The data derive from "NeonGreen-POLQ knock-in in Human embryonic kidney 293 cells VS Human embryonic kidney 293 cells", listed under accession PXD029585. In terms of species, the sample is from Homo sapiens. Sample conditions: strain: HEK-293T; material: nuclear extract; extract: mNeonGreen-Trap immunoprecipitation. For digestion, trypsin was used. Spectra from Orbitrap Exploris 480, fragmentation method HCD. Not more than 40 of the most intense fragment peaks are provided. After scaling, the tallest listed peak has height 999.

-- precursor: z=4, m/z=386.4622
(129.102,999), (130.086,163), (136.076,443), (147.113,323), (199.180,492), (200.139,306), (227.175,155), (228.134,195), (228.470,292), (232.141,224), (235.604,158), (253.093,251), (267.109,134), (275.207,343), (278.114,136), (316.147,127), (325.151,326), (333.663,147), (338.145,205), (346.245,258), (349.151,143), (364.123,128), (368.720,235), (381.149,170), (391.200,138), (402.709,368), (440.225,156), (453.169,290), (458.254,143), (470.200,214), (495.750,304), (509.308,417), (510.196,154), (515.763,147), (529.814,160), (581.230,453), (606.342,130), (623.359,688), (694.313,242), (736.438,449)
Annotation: y1 +K 147.113, y2 +K 275.207, y3 +A 346.245, y4 +Y 509.308, y6 +LN 736.438, y6²⁺ 368.720, b3 +AEH 338.145, b4 +D 453.169, b5 +Q 581.230, b6 +L 694.313, y1-H2O 129.102, y1-NH3 130.086, internal-LL-CO 199.180, internal-AK 200.139, internal-LL 227.175, internal-LN 228.134, internal-HD 253.093, internal-EH 267.109, internal-NY 278.114, internal-NYA 349.151, internal-HDQ 381.149, internal-EHDQ 510.196, immonium Y 136.076
ID: AEHDQLLLNYAKK (0.99)
PTMs: none
Precursor mass error: -0.3 ppm
Intensity explained: 64%
Backbone bonds with an ion: 9 of 12
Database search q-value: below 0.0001
Organism: Homo sapiens
Residues whose order the peaks leave open: A1-H3, L8-N9